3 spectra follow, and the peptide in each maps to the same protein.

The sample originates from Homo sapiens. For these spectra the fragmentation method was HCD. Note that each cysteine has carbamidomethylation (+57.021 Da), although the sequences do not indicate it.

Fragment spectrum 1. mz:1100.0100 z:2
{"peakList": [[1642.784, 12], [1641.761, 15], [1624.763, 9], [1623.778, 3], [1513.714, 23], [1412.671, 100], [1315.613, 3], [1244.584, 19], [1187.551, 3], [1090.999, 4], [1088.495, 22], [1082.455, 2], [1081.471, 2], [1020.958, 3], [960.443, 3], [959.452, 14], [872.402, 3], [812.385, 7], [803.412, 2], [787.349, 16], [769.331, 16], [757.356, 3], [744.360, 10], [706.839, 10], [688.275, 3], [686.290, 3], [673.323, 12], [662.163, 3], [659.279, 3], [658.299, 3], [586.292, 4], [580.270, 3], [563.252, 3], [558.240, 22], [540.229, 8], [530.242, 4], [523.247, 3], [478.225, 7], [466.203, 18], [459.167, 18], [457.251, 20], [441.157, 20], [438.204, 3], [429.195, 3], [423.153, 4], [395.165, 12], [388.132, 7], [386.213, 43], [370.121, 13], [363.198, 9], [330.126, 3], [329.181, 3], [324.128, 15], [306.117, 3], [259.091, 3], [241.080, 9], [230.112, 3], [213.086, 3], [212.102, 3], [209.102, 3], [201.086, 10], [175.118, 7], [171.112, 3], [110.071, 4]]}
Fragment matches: 171.11 = int(AV) | 175.12 = y_1 | 201.09 = int(EA) | 212.10 = int(PGG) | 230.11 = int(QT) | 241.08 = b_2-18 | 259.09 = b_2 | 329.18 = int(VQT) | 330.13 = int(EEA) | 370.12 = b_3-18 | 386.21 = y_4 | 388.13 = b_3 | 429.20 = int(EEAV) | 441.16 = b_4-18 | 457.25 = y_5 | 459.17 = b_4 | 530.24 = a_5 | 540.23 = b_5-18 | 558.24 = b_5 | 586.29 = y_6 | 658.30 = a_6 | 673.32 = y_7 | 686.29 = b_6 | 706.84 = y_16(2+) | 744.36 = y_8 | 757.36 = y_17(2+) | 769.33 = b_7-18 | 787.35 = b_7 | 812.39 = y_18-18(2+) | 959.45 = y_11 | 1088.50 = y_12 | 1091.00 = p-18(2+) | 1187.55 = y_13 | 1244.58 = y_14 | 1315.61 = y_15 | 1412.67 = y_16 | 1513.71 = y_17 | 1623.78 = y_18-18 | 1624.76 = y_18-17 | 1641.76 = y_18
Peptide call: EEEAVQTPAGVESGAASEAPGGR (0.99)

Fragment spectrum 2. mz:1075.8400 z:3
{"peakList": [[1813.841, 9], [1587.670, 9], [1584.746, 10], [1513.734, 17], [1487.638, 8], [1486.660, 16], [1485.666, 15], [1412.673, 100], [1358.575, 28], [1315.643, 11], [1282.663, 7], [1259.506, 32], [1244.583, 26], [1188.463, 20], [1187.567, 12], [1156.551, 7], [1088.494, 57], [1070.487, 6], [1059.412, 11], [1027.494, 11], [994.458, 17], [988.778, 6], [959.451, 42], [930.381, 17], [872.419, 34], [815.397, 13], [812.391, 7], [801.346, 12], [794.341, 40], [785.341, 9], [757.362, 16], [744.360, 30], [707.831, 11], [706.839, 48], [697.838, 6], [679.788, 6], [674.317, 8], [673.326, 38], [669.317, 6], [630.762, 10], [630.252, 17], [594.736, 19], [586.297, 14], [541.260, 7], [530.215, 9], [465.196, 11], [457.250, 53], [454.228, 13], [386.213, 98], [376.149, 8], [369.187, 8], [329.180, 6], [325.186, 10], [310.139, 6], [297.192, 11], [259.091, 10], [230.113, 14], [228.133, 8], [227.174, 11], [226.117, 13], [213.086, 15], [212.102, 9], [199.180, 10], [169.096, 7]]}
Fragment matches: 169.10 = int(PA) | 199.18 = a_2 | 212.10 = int(PGG) | 213.09 = int(PN(deam)) | 226.12 = int(PAG) | 227.17 = b_2 | 228.13 = int(VQ) | 230.11 = int(QT) | 259.09 = int(EE) | 310.14 = int(PPN(deam)) | 325.19 = int(PAGV) | 329.18 = int(VQT) | 369.19 = y_4-17 | 386.21 = y_4 | 454.23 = int(PAGVE) | 457.25 = y_5 | 541.26 = int(PAGVES) | 586.30 = y_6 | 673.33 = y_7 | 697.84 = y_16-18(2+) | 706.84 = y_16(2+) | 744.36 = y_8 | 757.36 = y_17(2+) | 812.39 = y_18-18(2+) | 815.40 = y_9 | 872.42 = y_10 | 959.45 = y_11 | 1070.49 = y_12-18 | 1088.49 = y_12 | 1156.55 = b_11 | 1187.57 = y_13 | 1244.58 = y_14 | 1412.67 = y_16 | 1485.67 = b_14 | 1486.66 = b_14 isotope | 1513.73 = y_17 | 1584.75 = b_15 | 1813.84 = b_17
Peptide call: LLPPN(deam)SFEGAEEEAVQTPAGVESGAASEAPGGR (0.99)

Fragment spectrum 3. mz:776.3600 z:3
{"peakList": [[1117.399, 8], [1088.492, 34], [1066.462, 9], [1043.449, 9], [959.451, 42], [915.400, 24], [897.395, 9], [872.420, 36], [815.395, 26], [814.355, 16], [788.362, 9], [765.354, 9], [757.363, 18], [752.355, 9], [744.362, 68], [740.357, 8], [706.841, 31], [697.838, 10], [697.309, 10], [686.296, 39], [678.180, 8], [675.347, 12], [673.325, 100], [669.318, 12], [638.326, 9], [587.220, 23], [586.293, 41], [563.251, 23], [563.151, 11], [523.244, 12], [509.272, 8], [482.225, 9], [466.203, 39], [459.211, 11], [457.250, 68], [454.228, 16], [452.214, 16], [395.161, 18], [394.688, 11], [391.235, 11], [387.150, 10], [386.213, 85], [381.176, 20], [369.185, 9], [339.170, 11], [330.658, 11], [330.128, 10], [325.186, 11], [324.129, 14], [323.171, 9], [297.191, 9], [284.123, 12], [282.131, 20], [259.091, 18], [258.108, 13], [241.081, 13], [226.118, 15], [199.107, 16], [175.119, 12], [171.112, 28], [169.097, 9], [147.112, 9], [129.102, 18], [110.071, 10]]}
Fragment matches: 169.10 = int(PA) | 171.11 = int(AV) | 175.12 = y_1 | 199.11 = int(TP) | 226.12 = int(PAG) | 241.08 = int(EE-18) | 258.11 = b_3 | 259.09 = int(EE) | 325.19 = int(PAGV) | 330.13 = int(AEE) | 369.19 = y_4-17 | 386.21 = y_4 | 387.15 = b_4 | 454.23 = int(PAGVE) | 457.25 = y_5 | 586.29 = y_6 | 673.33 = y_7 | 686.30 = b_7 | 697.84 = y_16-18(2+) | 706.84 = y_16(2+) | 744.36 = y_8 | 757.36 = y_17(2+) | 814.36 = b_8 | 815.40 = y_9 | 872.42 = y_10 | 897.40 = b_9-18 | 915.40 = b_9 | 959.45 = y_11 | 1066.46 = b_11-17 | 1088.49 = y_12
Peptide call: GAEEEAVQTPAGVESGAASEAPGGR (0.99)

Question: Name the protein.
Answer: LBH domain-containing protein 1 (LBHD1, Q9BQE6).

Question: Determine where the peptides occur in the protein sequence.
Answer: LLPPNSFEGAEEEAVQTPAGVESGAASEAPGGR (198-230), GAEEEAVQTPAGVESGAASEAPGGR (206-230), EEEAVQTPAGVESGAASEAPGGR (208-230).

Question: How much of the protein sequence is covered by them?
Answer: The peptides cover 33 of the 289 residues, i.e. 11%.